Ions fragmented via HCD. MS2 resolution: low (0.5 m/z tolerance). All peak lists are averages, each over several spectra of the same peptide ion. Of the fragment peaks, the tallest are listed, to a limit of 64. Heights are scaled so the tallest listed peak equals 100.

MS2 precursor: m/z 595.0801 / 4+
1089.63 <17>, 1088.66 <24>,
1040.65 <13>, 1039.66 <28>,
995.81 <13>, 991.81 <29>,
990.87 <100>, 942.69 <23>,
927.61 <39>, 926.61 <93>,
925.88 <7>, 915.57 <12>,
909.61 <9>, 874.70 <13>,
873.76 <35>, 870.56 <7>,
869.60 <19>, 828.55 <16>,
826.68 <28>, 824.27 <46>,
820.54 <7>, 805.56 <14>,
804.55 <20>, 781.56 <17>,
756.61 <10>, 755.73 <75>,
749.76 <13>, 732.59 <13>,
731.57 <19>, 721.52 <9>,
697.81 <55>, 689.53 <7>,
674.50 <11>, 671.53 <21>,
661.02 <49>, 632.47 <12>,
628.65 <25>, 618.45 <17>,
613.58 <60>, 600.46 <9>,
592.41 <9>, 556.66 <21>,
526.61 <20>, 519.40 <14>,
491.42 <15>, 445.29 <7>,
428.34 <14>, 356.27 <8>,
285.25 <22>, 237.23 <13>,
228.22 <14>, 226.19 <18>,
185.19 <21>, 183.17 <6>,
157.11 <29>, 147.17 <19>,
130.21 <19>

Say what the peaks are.
- y18²⁺, 990.87
- y9, 926.61
- y5, 613.58
- y18³⁺ or b12-H2O²⁺, 661.02
- y15²⁺, 824.27
- y9 isotope, 927.61
- y16²⁺, 873.76
- y10, 1039.66
- b8-H2O, 826.68
- y17³⁺, 628.65
- y8, 869.60
- b7, 731.57
- y1-NH3, 130.21
- y1, 147.17
- y7-NH3 or b15-H2O²⁺, 781.56
- y10 isotope, 1040.65
- b19²⁺, 995.81
- b6, 632.47
- y9-NH3, 909.61
- b11-H2O²⁺, 592.41
- y8 isotope, 870.56

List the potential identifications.
IGVQPHVIELDHLGAQGPQIQK, probability 99%

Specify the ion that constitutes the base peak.
For m/z 990.87, the assignment is y18²⁺: the last 18 residues (PHVIELDHLGAQGPQIQK), charge 2+.

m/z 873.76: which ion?
That's y16²⁺ at m/z 873.76, in other words the last 16 residues (VIELDHLGAQGPQIQK), charge 2+.